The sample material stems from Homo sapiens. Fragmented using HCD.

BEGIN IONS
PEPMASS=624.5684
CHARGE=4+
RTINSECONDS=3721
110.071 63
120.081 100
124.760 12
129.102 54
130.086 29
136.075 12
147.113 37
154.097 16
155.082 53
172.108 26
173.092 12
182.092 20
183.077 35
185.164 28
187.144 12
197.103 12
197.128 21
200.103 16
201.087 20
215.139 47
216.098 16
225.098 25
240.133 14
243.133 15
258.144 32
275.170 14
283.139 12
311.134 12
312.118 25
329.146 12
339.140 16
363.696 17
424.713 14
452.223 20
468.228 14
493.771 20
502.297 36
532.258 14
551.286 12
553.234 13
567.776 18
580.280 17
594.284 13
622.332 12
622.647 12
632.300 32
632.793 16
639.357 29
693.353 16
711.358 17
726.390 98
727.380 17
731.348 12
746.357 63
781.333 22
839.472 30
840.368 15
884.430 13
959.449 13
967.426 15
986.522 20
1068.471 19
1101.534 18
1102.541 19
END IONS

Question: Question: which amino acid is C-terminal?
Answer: K, that is, lysine.

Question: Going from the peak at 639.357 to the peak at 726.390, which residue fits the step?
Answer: The spacing of 87.033 matches serine (S), whose residue mass is 87.032.

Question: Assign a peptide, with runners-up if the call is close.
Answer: QAELTSVHSQAELDFLSHNLQK (confidence 0.99)

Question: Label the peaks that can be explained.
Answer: 110.07: Imm-H | 120.08: Imm-F | 129.10: y1-H2O | 130.09: y1-NH3 | 147.11: y1 | 172.11: a2 | 173.09: int. AE-CO | 182.09: b2-H2O | 183.08: b2-NH3 | 187.14: int. LT-CO | 197.10: int. HS-CO | 197.13: int. LT-H2O | 200.10: b2 | 201.09: int. AE | 215.14: int. LT | 216.10: int. SQ | 225.10: int. HS | 243.13: int. EL | 258.14: y2-NH3 | 275.17: y2 | 311.13: b3-H2O | 312.12: b3-NH3 | 329.15: b3 | 339.14: int. SHN | 363.70: y6++ | 424.71: b8-H2O++ | 452.22: int. VHSQ | 468.23: b9-H2O++ | 493.77: y8++ | 502.30: y4 | 532.26: b10-H2O++ | 551.29: y9++ | 567.78: b11-H2O++ | 622.33: y5-NH3 | 622.65: y16+++ | 632.30: b12-H2O++ | 632.79: b12-NH3++ | 639.36: y5 | 711.36: b7-H2O | 726.39: y6 | 746.36: b14-H2O++ | 839.47: y7 | 1102.54: b20-NH3++

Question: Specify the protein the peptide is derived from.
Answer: C-type mannose receptor 2 (MRC2, Q9UBG0), residues 857 to 878.

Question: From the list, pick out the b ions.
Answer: b2 and b3.

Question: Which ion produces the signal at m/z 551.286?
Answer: The m/z 551.286 peak is y9++, meaning the last 9 residues (DFLSHNLQK), charge 2+.

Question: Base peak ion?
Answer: At m/z 120.081 the ion is Imm-F, which denotes the immonium ion of phenylalanine.